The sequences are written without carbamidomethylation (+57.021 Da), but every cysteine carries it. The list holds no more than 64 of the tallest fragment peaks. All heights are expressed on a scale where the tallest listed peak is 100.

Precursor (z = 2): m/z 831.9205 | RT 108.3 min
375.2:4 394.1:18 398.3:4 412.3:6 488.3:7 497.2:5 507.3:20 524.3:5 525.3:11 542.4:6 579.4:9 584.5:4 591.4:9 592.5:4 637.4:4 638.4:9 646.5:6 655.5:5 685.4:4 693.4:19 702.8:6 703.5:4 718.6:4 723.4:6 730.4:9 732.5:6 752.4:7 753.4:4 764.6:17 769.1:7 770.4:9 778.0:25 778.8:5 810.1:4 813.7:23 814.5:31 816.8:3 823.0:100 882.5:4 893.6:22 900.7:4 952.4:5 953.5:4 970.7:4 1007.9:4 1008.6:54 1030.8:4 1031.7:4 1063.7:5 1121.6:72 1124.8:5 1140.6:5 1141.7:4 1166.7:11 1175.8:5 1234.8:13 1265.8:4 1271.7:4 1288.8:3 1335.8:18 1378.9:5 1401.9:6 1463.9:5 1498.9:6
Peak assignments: y3 +IDK (375.2) | y5 +GF (579.4) | y6 +N (693.4) | y7 +A (764.6) | y8 +E (893.6) | y9 +D (1008.6) | y10 +L (1121.6) | y11 +L (1234.8) | y12 +T (1335.8) | y13 +Q (1463.9) | y13^2 (732.5) | b5 (542.4) | b6 +L (655.5) | b9 +DEA (970.7) | b12 +NGF (1288.8) | b13 +I (1401.9) | b4-NH3 (412.3) | b5-NH3 (525.3) | b6-H2O (637.4) | b6-NH3 (638.4) | b8-NH3 (882.5) | b11-NH3 (1124.8) | b12-NH3 (1271.7) | b14-H2O (1498.9) | parent-H2O^2 (823.0)
ID: QAQTLLDEANGFIDK
Assignment confidence: 99%
Modifications: none
Share of listed intensity explained: 58%
Bond coverage: 11 of 14
Neutral mass: 1661.826 Da
Residues whose order the peaks leave open: Q1-A2, G11-F12, D14-K15

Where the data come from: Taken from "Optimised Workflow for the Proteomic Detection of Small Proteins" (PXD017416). Species sampled: Bacillus subtilis subsp. subtilis str. 168. Experimental condition: strain: 168 trp+; material: cells; extract: trypsin digest; method: LTQ Orbitrap Elite, CID. Peptides were produced with trypsin as the protease. Frag. method: CID. Fragment tolerance: 0.5 m/z.